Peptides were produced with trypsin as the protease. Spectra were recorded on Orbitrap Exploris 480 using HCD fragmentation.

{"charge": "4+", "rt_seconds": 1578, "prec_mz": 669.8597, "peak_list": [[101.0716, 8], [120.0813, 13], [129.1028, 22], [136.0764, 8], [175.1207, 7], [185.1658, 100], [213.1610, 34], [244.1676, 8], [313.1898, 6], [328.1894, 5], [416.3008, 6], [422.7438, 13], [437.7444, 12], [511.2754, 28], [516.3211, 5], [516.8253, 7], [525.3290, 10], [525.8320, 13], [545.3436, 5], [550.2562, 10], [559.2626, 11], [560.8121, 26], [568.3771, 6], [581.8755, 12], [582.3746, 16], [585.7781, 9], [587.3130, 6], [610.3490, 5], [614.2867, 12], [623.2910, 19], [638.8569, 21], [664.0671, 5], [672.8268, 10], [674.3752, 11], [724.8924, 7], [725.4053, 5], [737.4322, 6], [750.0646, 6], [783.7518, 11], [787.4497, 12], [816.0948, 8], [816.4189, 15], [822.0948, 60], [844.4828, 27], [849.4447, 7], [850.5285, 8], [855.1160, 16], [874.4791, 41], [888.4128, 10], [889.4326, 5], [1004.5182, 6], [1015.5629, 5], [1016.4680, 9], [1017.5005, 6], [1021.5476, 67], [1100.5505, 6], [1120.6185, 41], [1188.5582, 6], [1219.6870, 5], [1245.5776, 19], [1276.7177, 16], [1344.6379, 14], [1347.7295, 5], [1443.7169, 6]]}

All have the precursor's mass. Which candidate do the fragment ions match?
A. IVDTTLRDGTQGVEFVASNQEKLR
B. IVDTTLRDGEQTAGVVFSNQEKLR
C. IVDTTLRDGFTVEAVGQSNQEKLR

The answer is B.

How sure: 99%
Peak labels:
175.1207,y1
416.3008,y3
545.3436,y4
787.4497,y6
874.4791,y7
437.7444,y7^2
1021.5476,y8
511.2754,y8^2
1120.6185,y9
560.8121,y9^2
1219.6870,y10
610.3490,y10^2
1276.7177,y11
638.8569,y11^2
1347.7295,y12
674.3752,y12^2
724.8924,y13^2
750.0646,y20^3
783.7518,y21^3
822.0948,y22^3
855.1160,y23^3
213.1610,b2
328.1894,b3
1100.5505,b10
1004.5182,y8-NH3
185.1658,a2
101.0716,imm. Q
120.0813,imm. F